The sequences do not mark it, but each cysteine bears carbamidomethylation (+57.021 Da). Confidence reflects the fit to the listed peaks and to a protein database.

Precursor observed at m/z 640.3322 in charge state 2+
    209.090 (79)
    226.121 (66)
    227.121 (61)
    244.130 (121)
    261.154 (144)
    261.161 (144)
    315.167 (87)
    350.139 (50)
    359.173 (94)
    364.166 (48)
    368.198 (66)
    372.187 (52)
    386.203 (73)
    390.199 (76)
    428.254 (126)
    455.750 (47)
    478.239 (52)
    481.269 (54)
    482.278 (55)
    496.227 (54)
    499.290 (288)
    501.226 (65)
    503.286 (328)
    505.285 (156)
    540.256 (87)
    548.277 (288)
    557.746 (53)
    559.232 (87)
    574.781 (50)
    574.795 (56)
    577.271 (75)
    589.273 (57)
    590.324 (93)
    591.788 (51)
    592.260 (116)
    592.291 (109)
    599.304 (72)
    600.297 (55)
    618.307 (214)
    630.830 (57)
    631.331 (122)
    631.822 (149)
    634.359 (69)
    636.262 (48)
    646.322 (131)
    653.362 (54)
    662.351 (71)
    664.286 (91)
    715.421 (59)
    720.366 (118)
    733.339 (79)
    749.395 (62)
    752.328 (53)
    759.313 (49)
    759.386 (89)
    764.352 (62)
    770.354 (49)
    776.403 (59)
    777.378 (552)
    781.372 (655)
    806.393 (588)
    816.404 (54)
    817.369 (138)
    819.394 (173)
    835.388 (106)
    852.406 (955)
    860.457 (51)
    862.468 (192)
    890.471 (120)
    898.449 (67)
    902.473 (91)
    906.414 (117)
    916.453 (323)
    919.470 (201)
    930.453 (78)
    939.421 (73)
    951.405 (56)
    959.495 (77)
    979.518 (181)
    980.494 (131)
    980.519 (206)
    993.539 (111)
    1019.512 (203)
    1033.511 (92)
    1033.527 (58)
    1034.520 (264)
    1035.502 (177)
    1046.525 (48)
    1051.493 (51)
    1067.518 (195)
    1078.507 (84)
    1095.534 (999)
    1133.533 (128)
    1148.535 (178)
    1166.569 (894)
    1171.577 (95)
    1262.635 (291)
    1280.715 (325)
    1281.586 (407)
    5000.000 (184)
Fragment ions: 244.130 -> y2-NH3, 261.154 -> y2, 315.167 -> int. ADK, 372.187 -> y3-H2O, 386.203 -> int. ADKA, 390.199 -> y3, 428.254 -> b4, 481.269 -> b5-H2O, 499.290 -> b5, 503.286 -> y4, 548.277 -> y9^2, 574.781 -> y10-H2O^2, 600.297 -> y5-H2O, 618.307 -> y5, 631.331 -> parent-H2O^2, 631.822 -> parent-NH3^2, 634.359 -> a6, 662.351 -> b6, 764.352 -> y6-NH3, 777.378 -> b7, 781.372 -> y6, 835.388 -> y7-NH3, 852.406 -> y7, 862.468 -> a8, 890.471 -> b8, 980.494 -> y8, 1019.512 -> b9, 1078.507 -> y9-NH3, 1095.534 -> y9, 1133.533 -> b10, 1166.569 -> y10
Candidate peptides:
#1 IADKAYDLENK (confidence 0.99)
Elemental formula: C56H90N14O20 | Theoretical neutral mass: 1278.6456 Da | Mass error: +3.3 ppm

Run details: Material from Adineta vaga was analysed. Digested with trypsin. Data were collected on timsTOF Pro.